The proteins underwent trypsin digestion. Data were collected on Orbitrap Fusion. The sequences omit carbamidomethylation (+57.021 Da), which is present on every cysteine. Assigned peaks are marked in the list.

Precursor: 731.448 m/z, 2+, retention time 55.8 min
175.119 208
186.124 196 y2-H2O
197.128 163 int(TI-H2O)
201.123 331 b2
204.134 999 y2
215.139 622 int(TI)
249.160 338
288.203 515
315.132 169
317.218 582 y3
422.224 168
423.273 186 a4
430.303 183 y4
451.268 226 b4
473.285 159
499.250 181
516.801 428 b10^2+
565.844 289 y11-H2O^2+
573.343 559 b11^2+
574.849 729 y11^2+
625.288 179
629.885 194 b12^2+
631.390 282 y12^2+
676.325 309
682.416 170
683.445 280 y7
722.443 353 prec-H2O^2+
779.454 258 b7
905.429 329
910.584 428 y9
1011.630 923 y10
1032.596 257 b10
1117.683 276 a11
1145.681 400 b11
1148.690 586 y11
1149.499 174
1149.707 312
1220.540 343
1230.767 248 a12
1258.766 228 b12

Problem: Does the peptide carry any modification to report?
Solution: No.

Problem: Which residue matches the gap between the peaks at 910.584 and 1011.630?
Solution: Observed difference: 101.046. Matching residue: threonine (T). Residue mass: 101.048.

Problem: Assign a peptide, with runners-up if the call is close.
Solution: VTIHTARPGVIIGK
Confidence: 99%
Another precursor seems to contribute: EIADETQSADDLR [z=2] - 175.119 is y1, 288.203 is y2, 676.325 is y6, 905.429 is y8, 1149.499 is y10, 1220.540 is y11